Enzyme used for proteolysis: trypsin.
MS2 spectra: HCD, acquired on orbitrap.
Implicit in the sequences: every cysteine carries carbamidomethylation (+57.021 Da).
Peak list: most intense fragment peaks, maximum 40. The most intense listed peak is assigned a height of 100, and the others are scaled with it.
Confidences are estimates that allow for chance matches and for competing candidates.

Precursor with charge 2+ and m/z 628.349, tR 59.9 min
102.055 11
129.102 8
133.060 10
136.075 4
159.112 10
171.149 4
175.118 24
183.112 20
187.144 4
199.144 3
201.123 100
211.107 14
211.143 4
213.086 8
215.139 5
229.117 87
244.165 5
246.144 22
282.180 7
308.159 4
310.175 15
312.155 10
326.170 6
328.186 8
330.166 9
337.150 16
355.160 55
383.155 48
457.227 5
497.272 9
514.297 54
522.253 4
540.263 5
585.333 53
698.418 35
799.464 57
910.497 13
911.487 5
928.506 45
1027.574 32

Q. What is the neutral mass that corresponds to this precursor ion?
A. It comes to 1254.683 Da, via (m/z − 1.00728) × 2.

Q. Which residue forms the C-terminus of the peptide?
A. Arginine, written R.

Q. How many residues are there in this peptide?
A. Number of residues: 11.

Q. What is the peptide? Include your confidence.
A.
  EVVETLAPIER: very strong

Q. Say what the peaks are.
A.
201.123  a2+
229.117  b2+
799.464  y7+
514.297  y4+
585.333  y5+
928.506  y8+
698.418  y6+
1027.574  y9+
175.118  y1+
310.175  b3-H2O+
211.107  b2-H2O+
910.497  y8-H2O+
102.055  a1+
312.155  internal VET-H2O
497.272  y4-NH3+
330.166  internal VET
328.186  b3+
282.180  internal LAP
540.263  b5-H2O+
215.139  internal TL
911.487  y8-NH3+
457.227  b4+
171.149  internal VV-CO
187.144  internal TL-CO
211.143  internal PI
199.144  internal VV

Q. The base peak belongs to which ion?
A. Ion: a2+. m/z: 201.123. Corresponds to the first 2 residues (EV), charge 1+, minus CO.